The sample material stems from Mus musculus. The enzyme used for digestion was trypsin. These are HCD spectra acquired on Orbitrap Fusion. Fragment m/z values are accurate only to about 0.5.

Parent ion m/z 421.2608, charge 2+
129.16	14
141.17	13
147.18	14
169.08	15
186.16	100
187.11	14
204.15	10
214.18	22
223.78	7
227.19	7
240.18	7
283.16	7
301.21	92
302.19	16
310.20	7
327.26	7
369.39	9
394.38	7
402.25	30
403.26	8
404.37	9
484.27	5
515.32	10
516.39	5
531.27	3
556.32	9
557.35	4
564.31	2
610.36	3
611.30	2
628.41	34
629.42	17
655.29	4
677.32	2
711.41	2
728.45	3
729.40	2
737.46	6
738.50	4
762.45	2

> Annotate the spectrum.
mz,ion
147.18,y1
204.15,y2
301.21,y3
402.25,y4
515.32,y5
628.41,y6
214.18,b2
327.26,b3
129.16,y1-H2O
283.16,y3-H2O
310.20,b3-NH3
677.32,b7-H2O
186.16,a2
403.26,y4 isotope
516.39,y5 isotope
629.42,y6 isotope

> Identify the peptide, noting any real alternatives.
NVLITPGK [99%]

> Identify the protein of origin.
Proline-rich protein 11 (Prr11, Q8BHE0), residues 291 to 298.

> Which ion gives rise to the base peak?
m/z 186.16: a2, the first 2 residues (NV), charge 1+, minus CO.

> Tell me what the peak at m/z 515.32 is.
m/z 515.32 represents y5, namely the last 5 residues (ITPGK), charge 1+.

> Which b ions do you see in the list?
b2 and b3.